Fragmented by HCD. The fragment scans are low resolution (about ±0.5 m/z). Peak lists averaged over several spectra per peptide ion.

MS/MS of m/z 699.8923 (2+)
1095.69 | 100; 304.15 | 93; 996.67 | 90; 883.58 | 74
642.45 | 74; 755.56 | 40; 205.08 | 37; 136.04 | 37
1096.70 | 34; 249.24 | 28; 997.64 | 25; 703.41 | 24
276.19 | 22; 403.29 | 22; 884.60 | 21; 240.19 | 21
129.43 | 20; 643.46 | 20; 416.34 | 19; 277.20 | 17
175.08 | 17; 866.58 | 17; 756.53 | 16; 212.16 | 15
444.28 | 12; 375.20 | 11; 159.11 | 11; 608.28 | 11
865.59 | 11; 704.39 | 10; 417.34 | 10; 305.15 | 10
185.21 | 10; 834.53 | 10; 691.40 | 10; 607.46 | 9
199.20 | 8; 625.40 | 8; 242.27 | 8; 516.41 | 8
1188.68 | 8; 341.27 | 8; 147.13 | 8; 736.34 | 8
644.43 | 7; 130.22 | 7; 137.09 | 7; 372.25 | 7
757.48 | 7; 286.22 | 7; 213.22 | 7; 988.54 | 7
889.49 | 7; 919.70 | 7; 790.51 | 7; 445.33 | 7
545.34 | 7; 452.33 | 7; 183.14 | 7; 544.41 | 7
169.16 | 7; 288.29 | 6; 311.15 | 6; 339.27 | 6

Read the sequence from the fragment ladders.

The precursor appears at m/z 699.8923 with charge 2+; its neutral mass is 1397.770 Da.

y series | from C-terminus | start H2O + H+ (19.018):
y1 175.08: +156.06 = R
y2 288.29: +113.21 = L/I
y? 416.34: +128.05 = a mass that would fit K/Q, or A + G
y? 545.34: +129.00 = E
y? 642.45: +97.11 = P
y? 755.56: +113.11 = L/I
y? 883.58: +128.02 = K/Q
y? 996.67: +113.09 = L/I
y? 1095.69: +99.02 = V
End of the y ladder to MH+: 303.09 = a mass that would fit F + R, or M(+15.99) + R

Reading from the N-terminal end, the b series starts at a proton (1.007):
b2 205.08: +204.07 = a mass that would fit C + T, or F + G, or G + M(+15.99)
b3 304.15: +99.07 = V
b4 403.29: +99.14 = V
b5 516.41: +113.12 = L/I
b6 644.43: +128.02 = K/Q
b7 757.48: +113.05 = L/I

These steps get as far as <204.07>VVL(K/Q)LPE<128.05>LR, leaving the gaps open. L is written for L/I.

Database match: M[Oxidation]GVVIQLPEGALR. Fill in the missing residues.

- M[Oxidation]G: calculated 204.057, observed 204.07
- GA: calculated 128.059, observed 128.05
Calculated mass 1397.770 Da; observed 1397.770 Da.

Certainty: secure
Annotated peaks:
* 175.08 = y(1)
* 288.29 = y(2)
* 416.34 = y(4)
* 545.34 = y(5)
* 642.45 = y(6)
* 755.56 = y(7)
* 883.58 = y(8)
* 996.67 = y(9)
* 1095.69 = y(10)
* 205.08 = b(2)
* 304.15 = b(3)
* 403.29 = b(4)
* 516.41 = b(5)
* 644.43 = b(6)
* 757.48 = b(7)
* 341.27 = y(3)-H2O
* 625.40 = y(6)-NH3
* 865.59 = y(8)-H2O
* 866.58 = y(8)-NH3
* 286.22 = b(3)-H2O
* 276.19 = a(3)
* 375.20 = a(4)
* 643.46 = y(6) 13C
* 756.53 = y(7) 13C
* 884.60 = y(8) 13C
* 997.64 = y(9) 13C
* 1096.70 = y(10) 13C